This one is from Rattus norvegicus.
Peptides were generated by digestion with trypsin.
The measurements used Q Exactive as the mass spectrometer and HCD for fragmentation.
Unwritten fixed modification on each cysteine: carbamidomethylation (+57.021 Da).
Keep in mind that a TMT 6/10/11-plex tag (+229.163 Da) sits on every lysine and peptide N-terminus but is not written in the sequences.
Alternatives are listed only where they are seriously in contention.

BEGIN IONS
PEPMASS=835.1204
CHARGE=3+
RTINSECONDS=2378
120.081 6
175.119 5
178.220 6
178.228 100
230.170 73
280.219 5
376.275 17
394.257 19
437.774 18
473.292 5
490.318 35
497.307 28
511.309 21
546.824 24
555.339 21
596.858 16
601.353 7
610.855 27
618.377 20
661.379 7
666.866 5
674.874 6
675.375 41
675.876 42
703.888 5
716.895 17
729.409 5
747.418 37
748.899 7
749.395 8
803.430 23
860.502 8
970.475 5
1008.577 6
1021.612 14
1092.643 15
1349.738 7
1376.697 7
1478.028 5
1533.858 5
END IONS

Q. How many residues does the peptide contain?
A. 15 residues in total.

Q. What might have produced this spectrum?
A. KAESFAQEM[Oxidation]FIEQNK 99%

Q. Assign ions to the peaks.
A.
Imm-F: 120.081
cleaved tag: 230.170
y1: 376.275
b3²⁺: 394.257
b4²⁺: 437.774
y2-NH3: 473.292
y2: 490.318
b5²⁺: 511.309
b6²⁺: 546.824
y3-NH3: 601.353
b7²⁺: 610.855
y3: 618.377
b8-NH3²⁺: 666.866
b8²⁺: 675.375
b8²⁺ M+1: 675.876
y4-H2O: 729.409
y4: 747.418
b9²⁺: 748.899
b9²⁺ M+1: 749.395
y5: 860.502
b5: 1021.612
b6: 1092.643
b8: 1349.738

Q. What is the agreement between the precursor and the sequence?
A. The theoretical m/z is 835.1205, which gives an error of -0.1 ppm.